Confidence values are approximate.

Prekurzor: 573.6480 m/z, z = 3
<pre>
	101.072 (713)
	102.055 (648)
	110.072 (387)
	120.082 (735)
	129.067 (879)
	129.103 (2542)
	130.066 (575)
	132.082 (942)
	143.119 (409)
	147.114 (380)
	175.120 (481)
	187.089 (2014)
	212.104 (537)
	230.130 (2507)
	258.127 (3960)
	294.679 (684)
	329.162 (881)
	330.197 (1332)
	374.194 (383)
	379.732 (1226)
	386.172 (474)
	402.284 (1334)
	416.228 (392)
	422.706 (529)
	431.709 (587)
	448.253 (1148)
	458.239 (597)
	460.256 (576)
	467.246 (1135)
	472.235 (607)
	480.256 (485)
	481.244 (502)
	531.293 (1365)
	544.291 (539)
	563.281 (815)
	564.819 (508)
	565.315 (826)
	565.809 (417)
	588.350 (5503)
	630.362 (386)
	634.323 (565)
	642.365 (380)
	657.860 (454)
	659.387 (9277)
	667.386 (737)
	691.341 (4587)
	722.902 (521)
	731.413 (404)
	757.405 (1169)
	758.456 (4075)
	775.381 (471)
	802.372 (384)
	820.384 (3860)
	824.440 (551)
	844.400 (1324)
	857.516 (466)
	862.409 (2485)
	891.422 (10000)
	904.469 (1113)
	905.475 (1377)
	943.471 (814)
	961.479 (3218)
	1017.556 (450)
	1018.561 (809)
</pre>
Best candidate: AGEQGKGFSVVAGEVRK
Chance of being right: 0.99
Calculated mass: 1717.9111 Da
Precursor error: +6.4 ppm
Explained intensity: 47%
Protein: Methyl-accepting chemotaxis protein (MCP) signalling domain (DEACI_0168, A0A8S0Y064)
Species: Acididesulfobacillus acetoxydans
Neutral mass: 1717.922 Da
Order not shown by the fragments: A1-G2, G5-F8, G13-E14, V15-R16
Explained peaks: 659.387: y6 | 588.350: y5 | 758.456: y7 | 961.479: b10 | 129.103: y1-18 | 862.409: b9 | 402.284: y3 | 330.197: y6^2 | 844.400: b9-18 | 379.732: y7^2 | 129.067: b2 | 943.471: b10-18 | 667.386: y13^2 | 120.082: immonium F | 101.072: a2 | 294.679: y5^2 | 102.055: immonium E | 472.235: b10-18^2 | 431.709: b9^2 | 422.706: b9-18^2 | 722.902: y14-17^2 | 481.244: b10^2 | 386.172: b4 | 775.381: b8 | 731.413: y14^2 | 630.362: y12-17^2 | 642.365: y6-17 | 147.114: y1

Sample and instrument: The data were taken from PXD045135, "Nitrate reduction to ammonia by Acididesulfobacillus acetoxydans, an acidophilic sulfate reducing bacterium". Species sampled: Acididesulfobacillus acetoxydans. Experimental condition: strain: DSM 29876; material: cells; medium: anoxic basal medium with glycerol and yeast extract; time: mid-exponential phase; treatment: sulfate as electron acceptor (20 mM sulfate). Cleavage enzyme: trypsin. Data were collected with HCD fragmentation on Orbitrap Exploris 480.